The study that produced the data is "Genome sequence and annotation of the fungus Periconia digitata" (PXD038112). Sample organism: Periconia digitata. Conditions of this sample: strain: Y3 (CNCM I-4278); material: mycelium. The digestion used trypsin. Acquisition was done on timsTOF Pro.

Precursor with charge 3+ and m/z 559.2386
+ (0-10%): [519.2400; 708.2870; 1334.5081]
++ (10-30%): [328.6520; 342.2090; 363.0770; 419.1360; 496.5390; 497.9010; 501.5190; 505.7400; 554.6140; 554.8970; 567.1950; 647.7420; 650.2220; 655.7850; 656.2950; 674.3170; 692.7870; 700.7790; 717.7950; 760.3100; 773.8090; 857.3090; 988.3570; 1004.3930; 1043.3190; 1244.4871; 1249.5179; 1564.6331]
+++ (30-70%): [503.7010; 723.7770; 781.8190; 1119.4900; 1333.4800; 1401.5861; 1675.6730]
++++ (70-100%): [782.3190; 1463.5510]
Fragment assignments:
y4 519.2400
y5 +H 656.2950
y5^2 328.6520
y11 1334.5081
y12 +E 1463.5510
y13^2 +V 781.8190
b12^2 700.7790
y12-NH3^2 723.7770
Peptide matches:
- IVETNDPVVHQDEK and an iron(III) ion in place of three protons (+52.911 Da), position not fixed by the fragments (prob. 40%)